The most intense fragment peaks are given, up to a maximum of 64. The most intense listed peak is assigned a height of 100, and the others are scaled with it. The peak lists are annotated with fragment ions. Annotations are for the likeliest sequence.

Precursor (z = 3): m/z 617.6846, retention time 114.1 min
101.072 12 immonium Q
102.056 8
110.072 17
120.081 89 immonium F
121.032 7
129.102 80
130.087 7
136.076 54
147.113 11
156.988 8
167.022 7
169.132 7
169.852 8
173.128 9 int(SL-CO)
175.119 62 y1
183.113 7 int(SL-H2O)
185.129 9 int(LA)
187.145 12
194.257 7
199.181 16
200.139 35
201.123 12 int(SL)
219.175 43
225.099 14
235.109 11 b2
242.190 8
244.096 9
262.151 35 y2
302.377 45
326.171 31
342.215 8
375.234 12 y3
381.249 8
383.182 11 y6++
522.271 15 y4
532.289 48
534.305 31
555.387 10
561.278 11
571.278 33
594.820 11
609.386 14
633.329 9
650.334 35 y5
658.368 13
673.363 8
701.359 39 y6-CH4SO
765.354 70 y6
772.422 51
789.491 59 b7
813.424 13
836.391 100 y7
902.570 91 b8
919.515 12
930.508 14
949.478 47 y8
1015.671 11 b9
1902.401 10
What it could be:
* FSLKTVLLLADQM[Oxidation]ISR (confidence 99%)
PTMs: oxidation on M13
Chemical formula: C83H143N21O24S
Precursor mass error: -0.9 ppm
Share of listed intensity explained: 50%
Cleavages seen: 10 of 15
Order taken from the database: F1-S2, L3-L7

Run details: Sample: Homo sapiens. Digest: trypsin. Fragmentation used: HCD.